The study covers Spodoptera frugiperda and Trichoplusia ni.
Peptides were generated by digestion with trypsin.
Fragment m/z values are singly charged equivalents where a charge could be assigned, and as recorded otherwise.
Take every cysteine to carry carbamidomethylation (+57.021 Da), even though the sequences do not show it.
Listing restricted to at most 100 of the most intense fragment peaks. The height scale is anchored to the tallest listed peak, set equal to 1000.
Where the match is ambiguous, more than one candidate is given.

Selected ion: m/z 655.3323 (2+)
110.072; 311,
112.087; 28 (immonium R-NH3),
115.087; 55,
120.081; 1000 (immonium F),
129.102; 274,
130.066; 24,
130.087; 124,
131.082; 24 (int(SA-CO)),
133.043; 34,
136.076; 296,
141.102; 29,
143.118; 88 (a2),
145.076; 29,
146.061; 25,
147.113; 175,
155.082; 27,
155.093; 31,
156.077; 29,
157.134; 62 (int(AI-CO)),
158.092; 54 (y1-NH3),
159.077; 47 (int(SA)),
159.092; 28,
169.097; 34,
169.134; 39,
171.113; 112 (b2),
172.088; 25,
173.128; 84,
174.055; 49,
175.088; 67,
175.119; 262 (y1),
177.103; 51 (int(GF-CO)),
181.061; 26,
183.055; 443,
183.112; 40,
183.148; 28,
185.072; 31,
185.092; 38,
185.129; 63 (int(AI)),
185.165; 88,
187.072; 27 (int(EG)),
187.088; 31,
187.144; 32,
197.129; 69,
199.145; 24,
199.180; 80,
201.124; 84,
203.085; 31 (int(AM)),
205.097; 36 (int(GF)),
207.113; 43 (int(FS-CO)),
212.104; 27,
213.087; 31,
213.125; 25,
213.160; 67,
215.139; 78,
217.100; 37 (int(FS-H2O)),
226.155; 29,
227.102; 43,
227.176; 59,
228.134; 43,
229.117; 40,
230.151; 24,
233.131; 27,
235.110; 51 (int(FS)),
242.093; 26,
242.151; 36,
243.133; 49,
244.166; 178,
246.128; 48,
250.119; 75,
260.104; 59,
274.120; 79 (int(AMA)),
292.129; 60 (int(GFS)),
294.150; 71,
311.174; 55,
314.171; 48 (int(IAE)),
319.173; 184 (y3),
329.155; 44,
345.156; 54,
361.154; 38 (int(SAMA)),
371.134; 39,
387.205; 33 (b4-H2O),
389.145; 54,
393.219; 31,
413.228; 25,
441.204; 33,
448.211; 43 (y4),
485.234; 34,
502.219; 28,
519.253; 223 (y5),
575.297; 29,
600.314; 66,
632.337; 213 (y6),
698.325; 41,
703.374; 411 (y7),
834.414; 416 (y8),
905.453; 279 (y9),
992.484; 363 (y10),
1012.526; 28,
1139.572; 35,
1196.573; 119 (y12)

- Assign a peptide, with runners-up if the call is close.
  LGFSAMAIAEGSR 99%

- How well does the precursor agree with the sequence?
  m/z (calc) = 655.3321; error = +0.3 ppm.

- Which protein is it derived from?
  non-specific serine/threonine protein kinase (LOC118274521, A0A9R0ENL9, Spodoptera frugiperda), residues 978 to 990; the same sequence is also encoded elsewhere (other genes: 2).

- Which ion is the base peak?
  The annotation at m/z 120.081 is immonium F, which stands for the immonium ion of phenylalanine.

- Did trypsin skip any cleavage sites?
  No.